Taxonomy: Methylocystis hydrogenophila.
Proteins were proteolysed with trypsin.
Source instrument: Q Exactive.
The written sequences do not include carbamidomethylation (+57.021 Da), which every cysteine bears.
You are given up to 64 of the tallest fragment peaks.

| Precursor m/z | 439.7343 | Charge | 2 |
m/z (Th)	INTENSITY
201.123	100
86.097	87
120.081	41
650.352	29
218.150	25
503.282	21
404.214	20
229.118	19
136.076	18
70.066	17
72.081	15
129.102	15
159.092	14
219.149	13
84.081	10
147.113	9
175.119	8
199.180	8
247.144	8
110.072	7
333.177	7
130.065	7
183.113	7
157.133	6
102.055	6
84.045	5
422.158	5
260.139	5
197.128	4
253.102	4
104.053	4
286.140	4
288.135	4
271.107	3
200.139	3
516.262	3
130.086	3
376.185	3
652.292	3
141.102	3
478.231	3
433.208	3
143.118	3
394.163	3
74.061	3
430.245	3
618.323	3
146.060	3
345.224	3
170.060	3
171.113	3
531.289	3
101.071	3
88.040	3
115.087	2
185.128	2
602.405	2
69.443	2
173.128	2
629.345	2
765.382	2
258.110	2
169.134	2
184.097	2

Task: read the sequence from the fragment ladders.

Precursor: m/z 439.7343; charge: 2+; neutral mass: 877.454 Da.

Reading from the C-terminal end, the y series starts at water plus a proton (19.018):
y1 147.113: +128.095 = K
y2 218.150: +71.037 = A
y3 333.177: +115.027 = D
y4 404.214: +71.037 = A
y5 503.282: +99.068 = V
y6 650.352: +147.070 = F
Final y -> MH+: 228.11 = a gap consistent with D + L/I, or E + V, or M + P

From a start of one proton (1.007), the b ions read from the N-terminal end:
b2 229.118: +228.111 = a gap consistent with D + L/I, or E + V, or M + P
b3 376.185: +147.067 = F

These singly charged ions give only part of the sequence: {228.111}FVADAK.

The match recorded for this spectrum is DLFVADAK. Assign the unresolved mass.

DL weighs 228.111, for the gap of 228.111.
Whole peptide: calculated 877.455 Da, measured 877.454.

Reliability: almost certain
Peak assignments: {"a2": 201.12, "L/I immonium": 86.10, "F immonium": 120.08, "y6": 650.35, "y2": 218.15, "y5": 503.28, "y4": 404.21, "b2": 229.12, "V immonium": 72.08, "y1-H2O": 129.10, "int(FV-CO)": 219.15, "K-NH3 immonium": 84.08, "y1": 147.11, "int(FV)": 247.14, "y3": 333.18, "int(VAD)": 286.14, "y2-H2O": 200.14, "y1-NH3": 130.09, "b3": 376.19, "int(FVAD)": 433.21, "int(VA-CO)": 143.12, "int(VA)": 171.11, "a1": 88.04, "int(ADA)": 258.11}